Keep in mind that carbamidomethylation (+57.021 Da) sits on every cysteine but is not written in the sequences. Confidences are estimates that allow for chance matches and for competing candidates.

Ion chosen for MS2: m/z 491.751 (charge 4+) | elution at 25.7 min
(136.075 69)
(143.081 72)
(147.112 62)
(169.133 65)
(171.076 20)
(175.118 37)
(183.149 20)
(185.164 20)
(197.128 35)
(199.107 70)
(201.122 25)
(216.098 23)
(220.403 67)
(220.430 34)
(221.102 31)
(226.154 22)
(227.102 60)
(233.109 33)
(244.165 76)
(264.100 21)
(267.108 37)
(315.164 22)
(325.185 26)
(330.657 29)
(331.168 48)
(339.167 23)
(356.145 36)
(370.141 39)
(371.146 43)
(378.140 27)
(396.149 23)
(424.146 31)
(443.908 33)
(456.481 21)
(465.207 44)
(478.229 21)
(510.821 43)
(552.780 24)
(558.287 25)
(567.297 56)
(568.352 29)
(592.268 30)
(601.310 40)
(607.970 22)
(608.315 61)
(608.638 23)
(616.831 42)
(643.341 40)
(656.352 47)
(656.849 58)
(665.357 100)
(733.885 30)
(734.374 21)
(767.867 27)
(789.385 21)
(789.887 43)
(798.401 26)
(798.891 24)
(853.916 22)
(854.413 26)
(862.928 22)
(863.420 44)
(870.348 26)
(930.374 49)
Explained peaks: no assignments
Candidates: no confident match
Measured neutral mass: 1962.975 Da

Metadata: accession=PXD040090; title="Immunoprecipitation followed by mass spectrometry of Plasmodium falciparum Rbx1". The specimen is from Plasmodium falciparum 3D7. The sample: genotype: episomal PfRbx1-myc expression; treatment: Myc-Trap immunoprecipitation; extract: anti-Myc immunoprecipitate eluate. Proteins were proteolysed with trypsin. Measured on Q Exactive HF (HCD).